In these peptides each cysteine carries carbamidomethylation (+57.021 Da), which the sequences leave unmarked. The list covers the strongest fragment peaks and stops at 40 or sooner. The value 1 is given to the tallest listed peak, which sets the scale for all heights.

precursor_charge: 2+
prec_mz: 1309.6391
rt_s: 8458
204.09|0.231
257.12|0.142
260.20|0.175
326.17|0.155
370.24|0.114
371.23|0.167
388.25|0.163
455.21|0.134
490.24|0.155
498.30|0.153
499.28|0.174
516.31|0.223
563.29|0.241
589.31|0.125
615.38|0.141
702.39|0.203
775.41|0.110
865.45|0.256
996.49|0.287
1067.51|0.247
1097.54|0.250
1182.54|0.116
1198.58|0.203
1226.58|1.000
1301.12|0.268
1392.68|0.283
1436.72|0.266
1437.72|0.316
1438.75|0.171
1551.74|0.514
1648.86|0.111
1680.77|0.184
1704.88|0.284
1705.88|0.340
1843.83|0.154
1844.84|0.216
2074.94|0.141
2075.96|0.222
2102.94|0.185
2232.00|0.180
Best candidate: RGFEVLYMTEPIDEYCVQQLK, probability 99%
Mods: only the fixed ones | Formula: C117H180N28O36S2 | Calculated mass: 2617.2556 Da | Share of listed intensity explained: 83% | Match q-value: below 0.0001 | Measured neutral mass: 2617.264 Da
Annotated peaks: int(QQ) at 257.12 | y2 at 260.20 | int(PID) at 326.17 | y3-H2O at 370.24 | y3-NH3 at 371.23 | y3 at 388.25 | int(EPID) at 455.21 | b4 at 490.24 | y4-H2O at 498.30 | y4-NH3 at 499.28 | y4 at 516.31 | b5 at 589.31 | y5 at 615.38 | b6 at 702.39 | y6 at 775.41 | b7 at 865.45 | b8 at 996.49 | y8 at 1067.51 | b9 at 1097.54 | y9 at 1182.54 | a10 at 1198.58 | b10 at 1226.58 | precursor-NH3^2 at 1301.12 | y11 at 1392.68 | b12 at 1436.72 | b12 iso1 at 1437.72 | b13 at 1551.74 | b14 at 1680.77 | b15 at 1843.83 | b15 iso1 at 1844.84 | a17 at 2074.94 | a17 iso1 at 2075.96 | b17 at 2102.94

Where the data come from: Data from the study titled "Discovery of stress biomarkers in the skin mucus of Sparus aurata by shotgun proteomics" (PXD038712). Sample: Sparus aurata. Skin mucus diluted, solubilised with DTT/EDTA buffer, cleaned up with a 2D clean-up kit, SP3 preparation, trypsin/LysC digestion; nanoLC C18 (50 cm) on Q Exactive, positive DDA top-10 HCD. Experimental condition: material: skin mucus; treatment: hypoxia. The digesting enzyme was trypsin. MS instrument: Q Exactive.